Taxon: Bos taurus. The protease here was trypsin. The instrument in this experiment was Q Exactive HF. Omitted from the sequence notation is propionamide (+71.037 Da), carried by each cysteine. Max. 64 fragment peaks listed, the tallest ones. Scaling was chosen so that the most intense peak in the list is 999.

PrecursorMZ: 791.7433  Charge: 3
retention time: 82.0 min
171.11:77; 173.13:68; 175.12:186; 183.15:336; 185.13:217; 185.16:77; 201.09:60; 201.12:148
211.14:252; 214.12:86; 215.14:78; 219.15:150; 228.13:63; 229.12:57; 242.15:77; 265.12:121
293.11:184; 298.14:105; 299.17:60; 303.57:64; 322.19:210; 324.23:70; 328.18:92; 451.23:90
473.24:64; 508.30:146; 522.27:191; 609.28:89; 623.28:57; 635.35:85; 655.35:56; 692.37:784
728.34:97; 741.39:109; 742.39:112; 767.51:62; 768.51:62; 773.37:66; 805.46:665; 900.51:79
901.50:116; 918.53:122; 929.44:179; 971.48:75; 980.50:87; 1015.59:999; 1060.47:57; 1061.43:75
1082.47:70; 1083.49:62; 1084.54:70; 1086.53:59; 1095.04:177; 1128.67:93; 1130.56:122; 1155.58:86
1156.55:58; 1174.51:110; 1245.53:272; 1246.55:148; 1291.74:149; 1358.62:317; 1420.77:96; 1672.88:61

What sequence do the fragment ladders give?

The neutral mass is 2372.208 Da for the 3+ precursor at m/z 791.7433.

The y series goes from the C-terminus, and its starting value is water plus a proton (19.018):
y1 175.12: +156.10 = R
y2 322.19: +147.07 = F
y3 451.23: +129.04 = E
y4 522.27: +71.04 = A
y5 635.35: +113.08 = L/I
y6 692.37: +57.02 = G
y7 805.46: +113.09 = L/I
y8 918.53: +113.07 = L/I
y9 1015.59: +97.06 = P
y10 1128.67: +113.08 = L/I
y11 1291.74: +163.07 = Y
y12 1420.77: +129.03 = E
What is left from the last y ion to MH+: 952.45 = a gap (residues unknown)

b ions, from the N-terminus, starting at a proton (1.007):
b2 185.13: +184.12 = a gap that fits A + L/I (order open)
b3 299.17: +114.04 = N
b(n) 1082.47: +783.30 = a gap (residues unknown)
b(n) 1245.53: +163.06 = Y
b(n) 1358.62: +113.09 = L/I

b 299.17 plus y 1420.77 differs from the neutral mass plus two protons by 654.28 = a gap (residues unknown)

Together the steps give [184.12]N[654.28]EYLPLLGLAEFR, with each open stretch written as its mass. Any L could be I.

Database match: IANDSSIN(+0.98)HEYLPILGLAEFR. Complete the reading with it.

IA weighs 184.121, for the gap of 184.12.
DSSIN(+0.98)H weighs 654.261, for the gap of 654.28.
Peptide mass: 2372.201 Da (calculated).

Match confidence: high, 90%
Ion assignments:
ion	m/z
int(LG)	171.11
int(SI-CO)	173.13
y1+	175.12
int(LP-CO)	183.15
b2+	185.13
int(AE)	201.09
int(SI)	201.12
int(LP)	211.14
int(IN(+0.98))	229.12
int(GLA)	242.15
int(EY-CO)	265.12
int(EY)	293.11
b3+	299.17
y2+	322.19
int(LPI)	324.23
y3+	451.23
y9++	508.30
y4+	522.27
b11++	623.28
y5+	635.35
y6+	692.37
b13++	728.34
y7+	805.46
y8-NH3+	901.50
y8+	918.53
y17++	980.50
y9+	1015.59
b10+	1082.47
y19-NH3++	1086.53
y19++	1095.04
y10+	1128.67
y20++	1130.56
b11+	1245.53
y11+	1291.74
b12+	1358.62
y12+	1420.77
y14+	1672.88